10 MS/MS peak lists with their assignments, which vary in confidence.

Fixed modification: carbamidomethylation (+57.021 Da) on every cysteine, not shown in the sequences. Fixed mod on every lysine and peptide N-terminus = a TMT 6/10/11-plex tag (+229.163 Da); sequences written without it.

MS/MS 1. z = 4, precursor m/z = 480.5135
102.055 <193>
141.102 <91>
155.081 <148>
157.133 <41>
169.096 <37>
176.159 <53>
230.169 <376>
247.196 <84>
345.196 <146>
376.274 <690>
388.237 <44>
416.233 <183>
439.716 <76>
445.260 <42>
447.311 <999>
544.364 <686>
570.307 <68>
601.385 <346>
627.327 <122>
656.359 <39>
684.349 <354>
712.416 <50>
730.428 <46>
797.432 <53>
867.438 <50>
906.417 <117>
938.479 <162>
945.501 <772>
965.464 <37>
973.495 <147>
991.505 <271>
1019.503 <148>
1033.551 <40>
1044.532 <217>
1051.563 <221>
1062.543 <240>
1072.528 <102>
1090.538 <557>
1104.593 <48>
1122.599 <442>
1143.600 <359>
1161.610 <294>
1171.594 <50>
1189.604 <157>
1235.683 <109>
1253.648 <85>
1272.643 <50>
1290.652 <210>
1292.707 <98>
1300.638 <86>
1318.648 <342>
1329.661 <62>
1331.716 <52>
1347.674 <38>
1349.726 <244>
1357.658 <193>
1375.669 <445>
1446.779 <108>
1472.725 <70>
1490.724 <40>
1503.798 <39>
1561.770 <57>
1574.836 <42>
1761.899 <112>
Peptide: unknown

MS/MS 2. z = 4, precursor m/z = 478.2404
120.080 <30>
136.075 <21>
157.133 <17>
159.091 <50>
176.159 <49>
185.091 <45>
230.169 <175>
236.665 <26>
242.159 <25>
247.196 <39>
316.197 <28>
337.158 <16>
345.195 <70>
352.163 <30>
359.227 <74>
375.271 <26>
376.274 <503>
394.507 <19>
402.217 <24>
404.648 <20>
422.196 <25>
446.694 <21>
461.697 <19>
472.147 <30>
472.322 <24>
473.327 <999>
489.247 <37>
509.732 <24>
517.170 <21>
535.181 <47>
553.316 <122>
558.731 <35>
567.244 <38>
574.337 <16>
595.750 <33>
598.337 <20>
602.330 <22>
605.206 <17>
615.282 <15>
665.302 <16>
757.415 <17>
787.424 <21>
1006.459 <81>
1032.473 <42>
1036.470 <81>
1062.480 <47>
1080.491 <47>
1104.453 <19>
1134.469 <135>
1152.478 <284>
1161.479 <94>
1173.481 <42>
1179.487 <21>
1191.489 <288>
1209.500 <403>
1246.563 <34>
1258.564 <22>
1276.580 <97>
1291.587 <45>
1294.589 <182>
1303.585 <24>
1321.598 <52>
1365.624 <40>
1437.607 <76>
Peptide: DGSLWNPDGIDPK with a calcium ion in place of two protons (+37.947 Da) (unlocalised) (confidence 0.90)
Source protein: Glutamate dehydrogenase (NEMVEDRAFT_v1g243194, A7S6F3); Taxon: Nematostella vectensis
Fragment ions:
120.080 <30> unassigned
136.075 <21> unassigned
157.133 <17> unassigned
159.091 <50> imm. W
176.159 <49> unassigned
185.091 <45> unassigned
230.169 <175> cleaved tag
236.665 <26> unassigned
242.159 <25> unassigned
247.196 <39> unassigned
316.197 <28> unassigned
337.158 <16> unassigned
345.195 <70> b1
352.163 <30> unassigned
359.227 <74> unassigned
375.271 <26> unassigned
376.274 <503> y1
394.507 <19> unassigned
402.217 <24> b2
404.648 <20> unassigned
422.196 <25> unassigned
446.694 <21> unassigned
461.697 <19> unassigned
472.147 <30> unassigned
472.322 <24> unassigned
473.327 <999> y2
489.247 <37> b3
509.732 <24> unassigned
517.170 <21> unassigned
535.181 <47> unassigned
553.316 <122> unassigned
558.731 <35> unassigned
567.244 <38> unassigned
574.337 <16> a4
595.750 <33> unassigned
598.337 <20> unassigned
602.330 <22> b4
605.206 <17> unassigned
615.282 <15> unassigned
665.302 <16> unassigned
757.415 <17> unassigned
787.424 <21> unassigned
1006.459 <81> unassigned
1032.473 <42> unassigned
1036.470 <81> unassigned
1062.480 <47> unassigned
1080.491 <47> unassigned
1104.453 <19> unassigned
1134.469 <135> b8-H2O
1152.478 <284> b8
1161.479 <94> unassigned
1173.481 <42> unassigned
1179.487 <21> unassigned
1191.489 <288> b9-H2O
1209.500 <403> b9
1246.563 <34> unassigned
1258.564 <22> unassigned
1276.580 <97> unassigned
1291.587 <45> y9-NH3
1294.589 <182> unassigned
1303.585 <24> unassigned
1321.598 <52> unassigned
1365.624 <40> unassigned
1437.607 <76> b11

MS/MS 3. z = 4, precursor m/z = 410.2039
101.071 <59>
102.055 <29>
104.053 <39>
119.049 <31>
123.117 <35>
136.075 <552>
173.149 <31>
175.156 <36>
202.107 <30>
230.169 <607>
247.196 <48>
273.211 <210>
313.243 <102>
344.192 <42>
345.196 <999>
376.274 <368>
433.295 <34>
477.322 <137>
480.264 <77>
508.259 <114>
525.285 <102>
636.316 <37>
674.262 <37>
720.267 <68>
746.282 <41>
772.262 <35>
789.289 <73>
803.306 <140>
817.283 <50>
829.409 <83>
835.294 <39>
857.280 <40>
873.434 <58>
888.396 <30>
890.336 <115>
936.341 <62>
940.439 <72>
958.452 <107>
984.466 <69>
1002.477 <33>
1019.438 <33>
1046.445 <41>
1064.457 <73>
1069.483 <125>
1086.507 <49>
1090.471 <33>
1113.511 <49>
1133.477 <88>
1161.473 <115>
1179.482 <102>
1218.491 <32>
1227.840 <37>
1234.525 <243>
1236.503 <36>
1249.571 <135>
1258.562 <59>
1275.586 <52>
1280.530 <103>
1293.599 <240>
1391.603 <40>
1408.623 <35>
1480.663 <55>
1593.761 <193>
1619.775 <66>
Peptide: DYQELMNTK with a calcium ion in place of two protons (+37.947 Da); the site is not settled (confidence 0.90)
Source protein: Keratin, type II cytoskeletal 1 (KRT1, P04264); Taxon: Homo sapiens
Fragment ions:
101.071 <59> imm. Q
102.055 <29> unassigned
104.053 <39> imm. M
119.049 <31> unassigned
123.117 <35> unassigned
136.075 <552> imm. Y
173.149 <31> unassigned
175.156 <36> unassigned
202.107 <30> unassigned
230.169 <607> cleaved tag
247.196 <48> unassigned
273.211 <210> unassigned
313.243 <102> unassigned
344.192 <42> unassigned
345.196 <999> b1
376.274 <368> y1
433.295 <34> unassigned
477.322 <137> y2
480.264 <77> a2
508.259 <114> b2
525.285 <102> unassigned
636.316 <37> b3
674.262 <37> unassigned
720.267 <68> unassigned
746.282 <41> unassigned
772.262 <35> unassigned
789.289 <73> unassigned
803.306 <140> b4
817.283 <50> unassigned
829.409 <83> unassigned
835.294 <39> unassigned
857.280 <40> unassigned
873.434 <58> unassigned
888.396 <30> unassigned
890.336 <115> unassigned
936.341 <62> unassigned
940.439 <72> unassigned
958.452 <107> unassigned
984.466 <69> y6-H2O
1002.477 <33> y6
1019.438 <33> unassigned
1046.445 <41> unassigned
1064.457 <73> unassigned
1069.483 <125> unassigned
1086.507 <49> unassigned
1090.471 <33> unassigned
1113.511 <49> y7-NH3
1133.477 <88> a7
1161.473 <115> b7
1179.482 <102> unassigned
1218.491 <32> unassigned
1227.840 <37> unassigned
1234.525 <243> unassigned
1236.503 <36> unassigned
1249.571 <135> unassigned
1258.562 <59> unassigned
1275.586 <52> y8-H2O
1280.530 <103> unassigned
1293.599 <240> y8
1391.603 <40> unassigned
1408.623 <35> unassigned
1480.663 <55> unassigned
1593.761 <193> unassigned
1619.775 <66> unassigned

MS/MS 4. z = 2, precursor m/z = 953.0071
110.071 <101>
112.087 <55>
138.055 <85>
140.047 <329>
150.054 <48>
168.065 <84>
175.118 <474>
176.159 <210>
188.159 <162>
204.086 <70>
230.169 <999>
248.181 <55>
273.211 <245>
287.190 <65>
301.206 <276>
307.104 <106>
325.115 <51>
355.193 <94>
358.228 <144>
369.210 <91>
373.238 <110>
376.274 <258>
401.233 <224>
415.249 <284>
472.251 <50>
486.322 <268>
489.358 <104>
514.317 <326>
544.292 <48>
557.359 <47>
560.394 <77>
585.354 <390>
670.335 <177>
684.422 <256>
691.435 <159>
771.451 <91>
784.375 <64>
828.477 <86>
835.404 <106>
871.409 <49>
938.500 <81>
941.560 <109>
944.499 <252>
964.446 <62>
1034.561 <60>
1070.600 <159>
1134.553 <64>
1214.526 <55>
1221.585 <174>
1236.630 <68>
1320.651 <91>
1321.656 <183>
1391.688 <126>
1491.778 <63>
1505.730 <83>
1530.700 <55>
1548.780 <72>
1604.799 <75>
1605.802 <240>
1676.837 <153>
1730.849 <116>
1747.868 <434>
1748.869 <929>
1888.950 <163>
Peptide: AGGVAVSGLEMSQNSLR (confidence 0.99)
Formula: C76[13C]4H138N23[15N]O27S; Calculated mass: 1903.9989 Da; Share of listed intensity explained: 46%; Bonds covered: 11 of 16
Fragment ions:
110.071 <101> unassigned
112.087 <55> imm. R-NH3
138.055 <85> unassigned
140.047 <329> unassigned
150.054 <48> unassigned
168.065 <84> unassigned
175.118 <474> y1
176.159 <210> unassigned
188.159 <162> unassigned
204.086 <70> unassigned
230.169 <999> cleaved tag
248.181 <55> unassigned
273.211 <245> a1
287.190 <65> unassigned
301.206 <276> b1
307.104 <106> unassigned
325.115 <51> unassigned
355.193 <94> unassigned
358.228 <144> b2
369.210 <91> unassigned
373.238 <110> unassigned
376.274 <258> unassigned
401.233 <224> unassigned
415.249 <284> b3
472.251 <50> y4-NH3
486.322 <268> a4
489.358 <104> unassigned
514.317 <326> b4
544.292 <48> unassigned
557.359 <47> a5
560.394 <77> unassigned
585.354 <390> b5
670.335 <177> unassigned
684.422 <256> b6
691.435 <159> unassigned
771.451 <91> b7
784.375 <64> unassigned
828.477 <86> b8
835.404 <106> y7
871.409 <49> unassigned
938.500 <81> unassigned
941.560 <109> b9
944.499 <252> unassigned
964.446 <62> y8
1034.561 <60> unassigned
1070.600 <159> b10
1134.553 <64> y10
1214.526 <55> unassigned
1221.585 <174> y11
1236.630 <68> unassigned
1320.651 <91> y12
1321.656 <183> unassigned
1391.688 <126> y13
1491.778 <63> unassigned
1505.730 <83> unassigned
1530.700 <55> unassigned
1548.780 <72> unassigned
1604.799 <75> y16
1605.802 <240> unassigned
1676.837 <153> unassigned
1730.849 <116> unassigned
1747.868 <434> unassigned
1748.869 <929> unassigned
1888.950 <163> unassigned

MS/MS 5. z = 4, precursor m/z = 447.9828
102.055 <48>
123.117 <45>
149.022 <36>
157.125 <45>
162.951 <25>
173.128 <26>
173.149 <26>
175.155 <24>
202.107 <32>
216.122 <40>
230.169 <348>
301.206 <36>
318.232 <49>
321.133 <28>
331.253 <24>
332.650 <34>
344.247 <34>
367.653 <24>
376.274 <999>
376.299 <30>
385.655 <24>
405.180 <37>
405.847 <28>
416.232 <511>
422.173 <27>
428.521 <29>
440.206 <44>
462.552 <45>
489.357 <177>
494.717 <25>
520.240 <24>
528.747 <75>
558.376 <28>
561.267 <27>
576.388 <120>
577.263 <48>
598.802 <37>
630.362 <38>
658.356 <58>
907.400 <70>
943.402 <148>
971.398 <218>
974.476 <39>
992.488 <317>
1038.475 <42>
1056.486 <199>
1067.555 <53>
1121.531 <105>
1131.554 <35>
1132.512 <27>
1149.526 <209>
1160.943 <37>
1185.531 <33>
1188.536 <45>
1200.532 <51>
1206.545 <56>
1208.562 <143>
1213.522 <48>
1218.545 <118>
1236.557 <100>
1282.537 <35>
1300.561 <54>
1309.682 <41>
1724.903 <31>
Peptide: none found

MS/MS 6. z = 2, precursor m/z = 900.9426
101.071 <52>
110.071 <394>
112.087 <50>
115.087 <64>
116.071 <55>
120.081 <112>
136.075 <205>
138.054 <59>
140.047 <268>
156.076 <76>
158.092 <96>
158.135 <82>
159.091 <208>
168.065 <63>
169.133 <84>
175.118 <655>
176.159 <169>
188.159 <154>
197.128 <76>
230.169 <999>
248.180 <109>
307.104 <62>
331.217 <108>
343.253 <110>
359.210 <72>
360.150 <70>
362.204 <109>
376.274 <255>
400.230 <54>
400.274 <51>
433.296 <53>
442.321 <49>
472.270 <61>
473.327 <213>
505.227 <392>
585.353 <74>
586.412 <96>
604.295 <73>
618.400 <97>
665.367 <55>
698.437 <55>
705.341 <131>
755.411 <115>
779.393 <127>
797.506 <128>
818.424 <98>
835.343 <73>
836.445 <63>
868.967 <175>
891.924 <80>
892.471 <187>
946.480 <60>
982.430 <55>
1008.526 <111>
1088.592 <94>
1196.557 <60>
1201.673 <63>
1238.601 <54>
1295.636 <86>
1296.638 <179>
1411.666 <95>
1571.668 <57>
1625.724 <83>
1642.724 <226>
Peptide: CDVTIQSFGWSDR as its M+1 isotope (confidence 0.90)
Formula: C75[13C]4H119N20[15N]O25S; Calculated mass: 1798.8511 Da; Share of listed intensity explained: 43%; Bonds covered: 6 of 12; Source protein: Protein FAM98A (NEMVEDRAFT_v1g212843, A7SIL8); Taxon: Nematostella vectensis
Fragment ions:
101.071 <52> imm. Q
110.071 <394> unassigned
112.087 <50> imm. R-NH3
115.087 <64> unassigned
116.071 <55> unassigned
120.081 <112> imm. F
136.075 <205> unassigned
138.054 <59> unassigned
140.047 <268> unassigned
156.076 <76> unassigned
158.092 <96> y1-NH3
158.135 <82> unassigned
159.091 <208> imm. W
168.065 <63> unassigned
169.133 <84> unassigned
175.118 <655> y1
176.159 <169> unassigned
188.159 <154> unassigned
197.128 <76> unassigned
230.169 <999> cleaved tag
248.180 <109> unassigned
307.104 <62> unassigned
331.217 <108> unassigned
343.253 <110> unassigned
359.210 <72> unassigned
360.150 <70> y3-NH3
362.204 <109> a1
376.274 <255> unassigned
400.230 <54> unassigned
400.274 <51> unassigned
433.296 <53> unassigned
442.321 <49> unassigned
472.270 <61> unassigned
473.327 <213> unassigned
505.227 <392> b2
585.353 <74> unassigned
586.412 <96> unassigned
604.295 <73> b3
618.400 <97> unassigned
665.367 <55> unassigned
698.437 <55> unassigned
705.341 <131> b4
755.411 <115> unassigned
779.393 <127> unassigned
797.506 <128> unassigned
818.424 <98> b5
835.343 <73> unassigned
836.445 <63> unassigned
868.967 <175> unassigned
891.924 <80> p-NH3²⁺
892.471 <187> unassigned
946.480 <60> b6
982.430 <55> y8
1008.526 <111> unassigned
1088.592 <94> unassigned
1196.557 <60> y10
1201.673 <63> unassigned
1238.601 <54> unassigned
1295.636 <86> y11
1296.638 <179> y11 isotope
1411.666 <95> unassigned
1571.668 <57> unassigned
1625.724 <83> b12
1642.724 <226> unassigned

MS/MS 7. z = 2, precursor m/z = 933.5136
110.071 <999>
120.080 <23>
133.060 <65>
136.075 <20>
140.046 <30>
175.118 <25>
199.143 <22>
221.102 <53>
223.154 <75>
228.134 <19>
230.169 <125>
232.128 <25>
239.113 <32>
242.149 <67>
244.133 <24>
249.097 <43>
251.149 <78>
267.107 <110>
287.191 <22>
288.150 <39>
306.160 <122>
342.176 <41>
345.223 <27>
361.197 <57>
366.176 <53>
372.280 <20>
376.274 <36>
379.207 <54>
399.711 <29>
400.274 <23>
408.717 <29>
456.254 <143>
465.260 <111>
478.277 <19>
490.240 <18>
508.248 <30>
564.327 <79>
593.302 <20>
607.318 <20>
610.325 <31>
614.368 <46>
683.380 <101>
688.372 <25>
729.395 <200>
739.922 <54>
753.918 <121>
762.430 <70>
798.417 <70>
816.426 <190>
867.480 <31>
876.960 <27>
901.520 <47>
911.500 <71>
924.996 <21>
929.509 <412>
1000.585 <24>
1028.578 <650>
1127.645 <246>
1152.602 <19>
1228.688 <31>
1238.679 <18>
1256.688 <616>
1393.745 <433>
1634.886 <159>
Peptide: GLDVDSLVVEHIQVN (confidence 0.99)
Formula: C79[13C]4H137N20[15N]O27; Calculated mass: 1865.0097 Da; Share of listed intensity explained: 82%; Bonds covered: 13 of 14; Source protein: Large ribosomal subunit protein uL22 (NEMVEDRAFT_v1g162224, A7RSF0); Taxon: Nematostella vectensis
Fragment ions:
110.071 <999> imm. H
120.080 <23> unassigned
133.060 <65> y1
136.075 <20> unassigned
140.046 <30> unassigned
175.118 <25> unassigned
199.143 <22> int VV
221.102 <53> unassigned
223.154 <75> int HI-CO
228.134 <19> int QV
230.169 <125> cleaved tag
232.128 <25> y2
239.113 <32> int EH-CO
242.149 <67> int IQ
244.133 <24> unassigned
249.097 <43> int EH-H2O
251.149 <78> int HI
267.107 <110> int EH
287.191 <22> b1
288.150 <39> unassigned
306.160 <122> unassigned
342.176 <41> y3-H2O
345.223 <27> unassigned
361.197 <57> unassigned
366.176 <53> int VEH
372.280 <20> a2
376.274 <36> unassigned
379.207 <54> int HIQ
399.711 <29> unassigned
400.274 <23> b2
408.717 <29> unassigned
456.254 <143> unassigned
465.260 <111> unassigned
478.277 <19> int HIQV
490.240 <18> unassigned
508.248 <30> int EHIQ
564.327 <79> unassigned
593.302 <20> y5-NH3
607.318 <20> unassigned
610.325 <31> y5
614.368 <46> b4
683.380 <101> unassigned
688.372 <25> b11-H2O²⁺
729.395 <200> b5
739.922 <54> unassigned
753.918 <121> b12²⁺
762.430 <70> unassigned
798.417 <70> b6-H2O
816.426 <190> b6
867.480 <31> b14²⁺
876.960 <27> unassigned
901.520 <47> a7
911.500 <71> b7-H2O
924.996 <21> p-NH3²⁺
929.509 <412> b7
1000.585 <24> a8
1028.578 <650> b8
1127.645 <246> b9
1152.602 <19> unassigned
1228.688 <31> a10
1238.679 <18> b10-H2O
1256.688 <616> b10
1393.745 <433> b11
1634.886 <159> b13

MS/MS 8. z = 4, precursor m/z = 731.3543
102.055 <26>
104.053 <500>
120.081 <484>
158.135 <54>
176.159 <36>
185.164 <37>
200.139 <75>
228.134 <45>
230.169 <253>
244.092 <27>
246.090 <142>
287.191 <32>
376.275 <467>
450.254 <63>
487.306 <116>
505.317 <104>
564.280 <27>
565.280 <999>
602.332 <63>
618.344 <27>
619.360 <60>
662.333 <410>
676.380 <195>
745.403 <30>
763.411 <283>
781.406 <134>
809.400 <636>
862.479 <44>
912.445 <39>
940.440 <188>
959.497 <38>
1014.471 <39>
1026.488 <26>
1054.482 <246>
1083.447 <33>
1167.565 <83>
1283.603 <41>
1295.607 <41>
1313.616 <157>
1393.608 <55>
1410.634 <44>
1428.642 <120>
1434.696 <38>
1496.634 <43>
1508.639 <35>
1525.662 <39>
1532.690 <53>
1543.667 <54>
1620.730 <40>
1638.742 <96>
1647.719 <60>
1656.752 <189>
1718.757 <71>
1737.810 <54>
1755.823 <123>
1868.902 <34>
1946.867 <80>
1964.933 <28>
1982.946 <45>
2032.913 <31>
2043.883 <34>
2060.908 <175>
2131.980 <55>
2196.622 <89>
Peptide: GYDPFMNLVLDDAVENVSGNEK with a calcium ion in place of two protons (+37.947 Da); the site is not settled (confidence 0.90)
Source protein: Small nuclear ribonucleoprotein G (NEMVEDRAFT_v1g238540, A7RII4); Taxon: Nematostella vectensis
Fragment ions:
102.055 <26> imm. E
104.053 <500> imm. M
120.081 <484> imm. F
158.135 <54> unassigned
176.159 <36> unassigned
185.164 <37> unassigned
200.139 <75> int NL-CO
228.134 <45> int NL
230.169 <253> cleaved tag
244.092 <27> int NE
246.090 <142> int MN
287.191 <32> b1
376.275 <467> y1
450.254 <63> b2
487.306 <116> y2-H2O
505.317 <104> y2
564.280 <27> unassigned
565.280 <999> b3
602.332 <63> y3-NH3
618.344 <27> unassigned
619.360 <60> y3
662.333 <410> b4
676.380 <195> y4
745.403 <30> y5-H2O
763.411 <283> y5
781.406 <134> a5
809.400 <636> b5
862.479 <44> y6
912.445 <39> a6
940.440 <188> b6
959.497 <38> y7-NH3
1014.471 <39> unassigned
1026.488 <26> a7
1054.482 <246> b7
1083.447 <33> unassigned
1167.565 <83> b8
1283.603 <41> unassigned
1295.607 <41> y10-H2O
1313.616 <157> y10
1393.608 <55> unassigned
1410.634 <44> y11-H2O
1428.642 <120> y11
1434.696 <38> unassigned
1496.634 <43> unassigned
1508.639 <35> unassigned
1525.662 <39> y12-H2O
1532.690 <53> unassigned
1543.667 <54> y12
1620.730 <40> unassigned
1638.742 <96> y13-H2O
1647.719 <60> unassigned
1656.752 <189> y13
1718.757 <71> unassigned
1737.810 <54> y14-H2O
1755.823 <123> y14
1868.902 <34> y15
1946.867 <80> b15
1964.933 <28> y16-H2O
1982.946 <45> y16
2032.913 <31> a16
2043.883 <34> b16-NH3
2060.908 <175> b16
2131.980 <55> unassigned
2196.622 <89> unassigned

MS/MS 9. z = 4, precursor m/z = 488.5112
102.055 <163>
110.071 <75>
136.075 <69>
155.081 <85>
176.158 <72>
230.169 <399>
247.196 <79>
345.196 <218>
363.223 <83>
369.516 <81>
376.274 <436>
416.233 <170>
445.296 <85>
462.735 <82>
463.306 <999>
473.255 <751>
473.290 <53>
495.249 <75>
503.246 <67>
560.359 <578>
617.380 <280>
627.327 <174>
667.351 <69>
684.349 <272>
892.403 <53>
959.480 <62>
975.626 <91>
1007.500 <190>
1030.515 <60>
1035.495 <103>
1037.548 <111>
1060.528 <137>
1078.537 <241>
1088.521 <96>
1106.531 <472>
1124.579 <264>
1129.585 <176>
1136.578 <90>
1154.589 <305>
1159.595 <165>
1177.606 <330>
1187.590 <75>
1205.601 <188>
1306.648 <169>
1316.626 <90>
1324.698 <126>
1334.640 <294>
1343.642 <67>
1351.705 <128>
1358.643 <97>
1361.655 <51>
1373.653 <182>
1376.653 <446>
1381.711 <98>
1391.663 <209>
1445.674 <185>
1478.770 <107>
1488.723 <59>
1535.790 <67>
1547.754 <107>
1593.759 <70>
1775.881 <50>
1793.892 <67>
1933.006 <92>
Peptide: none found

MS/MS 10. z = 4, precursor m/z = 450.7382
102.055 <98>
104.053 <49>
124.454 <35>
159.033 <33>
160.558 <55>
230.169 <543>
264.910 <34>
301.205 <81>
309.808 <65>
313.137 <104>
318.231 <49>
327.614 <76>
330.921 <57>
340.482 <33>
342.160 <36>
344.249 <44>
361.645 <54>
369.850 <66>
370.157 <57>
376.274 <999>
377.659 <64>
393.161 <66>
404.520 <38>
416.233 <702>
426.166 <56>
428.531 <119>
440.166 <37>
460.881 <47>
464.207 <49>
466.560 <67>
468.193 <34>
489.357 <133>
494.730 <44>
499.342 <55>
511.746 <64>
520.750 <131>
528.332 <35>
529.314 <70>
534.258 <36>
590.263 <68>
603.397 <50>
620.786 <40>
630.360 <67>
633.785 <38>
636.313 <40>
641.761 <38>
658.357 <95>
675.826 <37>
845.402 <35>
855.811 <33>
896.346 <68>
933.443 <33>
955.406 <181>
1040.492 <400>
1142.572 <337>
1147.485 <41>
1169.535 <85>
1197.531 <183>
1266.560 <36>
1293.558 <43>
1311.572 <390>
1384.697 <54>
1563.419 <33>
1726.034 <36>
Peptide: ADLEMQIENLK and a calcium ion in place of two protons (+37.947 Da), position not fixed by the fragments (confidence 0.90)
Source protein: Keratin, type I cytoskeletal 17 (KRT17, Q04695); Taxon: Homo sapiens
Fragment ions:
102.055 <98> imm. E
104.053 <49> imm. M
124.454 <35> unassigned
159.033 <33> unassigned
160.558 <55> unassigned
230.169 <543> cleaved tag
264.910 <34> unassigned
301.205 <81> b1
309.808 <65> unassigned
313.137 <104> unassigned
318.231 <49> unassigned
327.614 <76> unassigned
330.921 <57> unassigned
340.482 <33> unassigned
342.160 <36> unassigned
344.249 <44> unassigned
361.645 <54> unassigned
369.850 <66> unassigned
370.157 <57> unassigned
376.274 <999> y1
377.659 <64> unassigned
393.161 <66> unassigned
404.520 <38> unassigned
416.233 <702> b2
426.166 <56> unassigned
428.531 <119> unassigned
440.166 <37> unassigned
460.881 <47> unassigned
464.207 <49> unassigned
466.560 <67> unassigned
468.193 <34> unassigned
489.357 <133> y2
494.730 <44> unassigned
499.342 <55> unassigned
511.746 <64> unassigned
520.750 <131> unassigned
528.332 <35> unassigned
529.314 <70> b3
534.258 <36> unassigned
590.263 <68> unassigned
603.397 <50> y3
620.786 <40> unassigned
630.360 <67> a4
633.785 <38> unassigned
636.313 <40> y8²⁺
641.761 <38> unassigned
658.357 <95> b4
675.826 <37> unassigned
845.402 <35> unassigned
855.811 <33> unassigned
896.346 <68> unassigned
933.443 <33> unassigned
955.406 <181> unassigned
1040.492 <400> unassigned
1142.572 <337> y7
1147.485 <41> unassigned
1169.535 <85> a8
1197.531 <183> b8
1266.560 <36> unassigned
1293.558 <43> b9-H2O
1311.572 <390> b9
1384.697 <54> y9
1563.419 <33> unassigned
1726.034 <36> unassigned

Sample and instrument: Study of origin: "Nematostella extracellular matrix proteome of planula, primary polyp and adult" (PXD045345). Origin (species): Nematostella vectensis. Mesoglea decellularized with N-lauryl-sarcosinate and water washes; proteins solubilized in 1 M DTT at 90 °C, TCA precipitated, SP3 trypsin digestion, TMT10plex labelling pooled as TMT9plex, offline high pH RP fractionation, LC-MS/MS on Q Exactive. The protease here was trypsin. Acquired on Q Exactive.